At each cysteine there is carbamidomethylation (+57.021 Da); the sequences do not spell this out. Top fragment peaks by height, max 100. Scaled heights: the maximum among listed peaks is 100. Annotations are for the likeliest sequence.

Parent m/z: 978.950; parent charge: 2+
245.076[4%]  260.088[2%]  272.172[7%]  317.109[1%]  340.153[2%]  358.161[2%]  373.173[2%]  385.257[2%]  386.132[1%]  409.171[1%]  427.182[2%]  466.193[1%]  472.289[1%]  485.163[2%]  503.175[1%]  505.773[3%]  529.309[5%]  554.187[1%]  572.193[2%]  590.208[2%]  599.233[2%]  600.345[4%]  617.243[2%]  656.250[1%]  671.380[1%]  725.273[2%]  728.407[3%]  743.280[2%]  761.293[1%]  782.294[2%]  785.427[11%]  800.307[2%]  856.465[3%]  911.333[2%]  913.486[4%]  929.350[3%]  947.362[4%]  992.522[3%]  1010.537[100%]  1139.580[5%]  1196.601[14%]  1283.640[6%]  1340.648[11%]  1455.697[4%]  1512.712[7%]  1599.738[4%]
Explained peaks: 272.172 y2, 385.257 y3, 472.289 y4, 529.309 y5, 600.345 y6, 671.380 y7, 728.407 y8, 785.427 y9, 856.465 y10, 913.486 y11, 1010.537 y12, 505.773 y12^2+, 1139.580 y13, 1196.601 y14, 1283.640 y15, 1340.648 y16, 1455.697 y17, 1512.712 y18, 1599.738 y19, 245.076 b2, 358.161 b3, 617.243 b6, 761.293 b8, 947.362 b10, 992.522 y12-18, 340.153 b3-18, 427.182 b4-18, 599.233 b6-18, 656.250 b7-18, 743.280 b8-18, 800.307 b9-18, 929.350 b10-18, 260.088 int. SGD, 317.109 int. SGDG, 373.173 int. DLSG
Candidate sequences:
- EDLSGDGSGEPGAGGAAGSLPR, confident
Chemical formula: C78H125N25O34
Bonds covered: 19 of 21
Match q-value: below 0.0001

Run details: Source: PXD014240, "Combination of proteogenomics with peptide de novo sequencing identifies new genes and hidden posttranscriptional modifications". The sample was prepared from Sordaria macrospora. Conditions of this sample: strain: R19027 (wild type); genotype: wild type; genome: PRJNA391581; material: mycelium; time: 7 days; medium: BMM liquid medium; method: trypsin digestion, pH 8. Peptides were produced with trypsin as the protease.